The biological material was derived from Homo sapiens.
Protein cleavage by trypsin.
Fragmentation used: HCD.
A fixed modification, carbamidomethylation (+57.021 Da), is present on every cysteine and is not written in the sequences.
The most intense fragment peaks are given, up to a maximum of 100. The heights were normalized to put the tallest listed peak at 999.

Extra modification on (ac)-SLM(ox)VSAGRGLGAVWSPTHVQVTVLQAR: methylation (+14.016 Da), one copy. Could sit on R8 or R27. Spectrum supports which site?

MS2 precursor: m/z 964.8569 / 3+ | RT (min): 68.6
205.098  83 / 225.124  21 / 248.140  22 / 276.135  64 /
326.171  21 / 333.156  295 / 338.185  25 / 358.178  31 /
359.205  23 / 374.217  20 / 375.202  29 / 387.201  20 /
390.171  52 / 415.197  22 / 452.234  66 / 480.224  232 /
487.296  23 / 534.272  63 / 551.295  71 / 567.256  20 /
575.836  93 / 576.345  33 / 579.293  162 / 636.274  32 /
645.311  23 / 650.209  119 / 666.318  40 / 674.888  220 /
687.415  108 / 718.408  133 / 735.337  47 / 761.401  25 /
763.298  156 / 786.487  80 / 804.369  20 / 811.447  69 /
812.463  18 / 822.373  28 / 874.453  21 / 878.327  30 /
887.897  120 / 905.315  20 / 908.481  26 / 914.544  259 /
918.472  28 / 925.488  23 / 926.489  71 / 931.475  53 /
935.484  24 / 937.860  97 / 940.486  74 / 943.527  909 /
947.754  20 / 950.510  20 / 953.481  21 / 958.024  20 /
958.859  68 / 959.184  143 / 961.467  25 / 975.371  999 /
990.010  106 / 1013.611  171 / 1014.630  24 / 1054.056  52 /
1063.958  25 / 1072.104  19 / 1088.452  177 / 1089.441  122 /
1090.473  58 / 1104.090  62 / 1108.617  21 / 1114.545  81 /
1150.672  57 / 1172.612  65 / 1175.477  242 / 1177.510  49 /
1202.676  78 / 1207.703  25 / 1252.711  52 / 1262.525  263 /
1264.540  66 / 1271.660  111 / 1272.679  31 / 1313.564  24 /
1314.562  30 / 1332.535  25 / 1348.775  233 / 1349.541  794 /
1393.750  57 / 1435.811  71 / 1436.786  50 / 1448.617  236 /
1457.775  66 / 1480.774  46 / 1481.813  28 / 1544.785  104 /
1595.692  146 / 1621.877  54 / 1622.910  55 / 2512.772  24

The modification is placed on R8, which gives (ac)-SLM(ox)VSAGR(me)GLGAVWSPTHVQVTVLQAR. R8 fits y12^2+ at 674.888, y8 at 914.544 and y12 at 1348.775; the alternative, R27, fails to.

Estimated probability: 99%
Ions assigned:
* 374.217 = y3
* 487.296 = y4
* 687.415 = y6
* 786.487 = y7
* 914.544 = y8
* 1013.611 = y9
* 1150.672 = y10
* 575.836 = y10^2+
* 1348.775 = y12
* 674.888 = y12^2+
* 1435.811 = y13
* 718.408 = y13^2+
* 1621.877 = y14
* 811.447 = y14^2+
* 1202.676 = y23^2+
* 390.171 = b3
* 874.453 = b8
* 931.475 = b9
* 551.295 = b11^2+
* 1172.612 = b12
* 1271.660 = b13
* 1457.775 = b14
* 1544.785 = b15
* 940.486 = b18^2+
* 990.010 = b19^2+
* 1054.056 = b20^2+
* 225.124 = b2-H2O
* 326.171 = b3-CH4SO
* 1108.617 = b12-CH4SO
* 943.527 = p-CH4SO^3+
* 958.859 = p-H2O^3+
* 959.184 = p-NH3^3+
* 338.185 = int. THV